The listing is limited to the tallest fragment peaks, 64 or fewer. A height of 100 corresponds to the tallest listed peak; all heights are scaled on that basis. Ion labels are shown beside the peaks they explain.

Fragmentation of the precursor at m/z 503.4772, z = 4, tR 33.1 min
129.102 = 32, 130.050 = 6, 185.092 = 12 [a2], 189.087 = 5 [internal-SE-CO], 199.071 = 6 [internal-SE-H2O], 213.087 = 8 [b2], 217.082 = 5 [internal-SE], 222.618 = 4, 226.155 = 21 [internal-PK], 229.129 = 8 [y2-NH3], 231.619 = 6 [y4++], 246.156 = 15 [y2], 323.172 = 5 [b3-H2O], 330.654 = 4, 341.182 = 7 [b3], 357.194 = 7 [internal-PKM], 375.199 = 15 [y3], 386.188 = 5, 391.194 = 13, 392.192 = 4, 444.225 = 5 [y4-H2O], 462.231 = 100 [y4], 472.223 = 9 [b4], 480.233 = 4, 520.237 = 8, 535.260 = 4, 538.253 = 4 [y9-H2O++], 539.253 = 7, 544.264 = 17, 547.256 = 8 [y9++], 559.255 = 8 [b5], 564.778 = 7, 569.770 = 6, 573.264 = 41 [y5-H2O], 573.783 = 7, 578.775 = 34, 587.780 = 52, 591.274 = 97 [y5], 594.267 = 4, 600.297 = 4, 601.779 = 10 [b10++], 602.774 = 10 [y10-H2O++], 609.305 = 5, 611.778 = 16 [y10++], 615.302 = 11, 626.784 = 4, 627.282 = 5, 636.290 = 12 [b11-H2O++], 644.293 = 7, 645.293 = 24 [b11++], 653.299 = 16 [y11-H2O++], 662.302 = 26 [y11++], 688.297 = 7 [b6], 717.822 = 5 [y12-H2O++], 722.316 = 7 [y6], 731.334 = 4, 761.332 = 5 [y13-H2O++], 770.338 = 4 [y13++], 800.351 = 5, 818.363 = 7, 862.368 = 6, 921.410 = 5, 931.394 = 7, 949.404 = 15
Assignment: DPKMSETERQSMESERA
Match confidence: 99%
Alternative assignments: none found
Molecular formula: C78H131N25O33S2 | Calculated mass: 2009.8783 Da | Mass error: +0.7 ppm | Explained intensity: 64% | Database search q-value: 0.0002 | Measured neutral mass: 2009.880 Da | Residues the ladder does not order: D1-P2, R9-Q10, R16-A17

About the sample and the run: The enzyme used for digestion was Asp-N. Mass spectrometer Orbitrap Exploris 480, fragmentation HCD.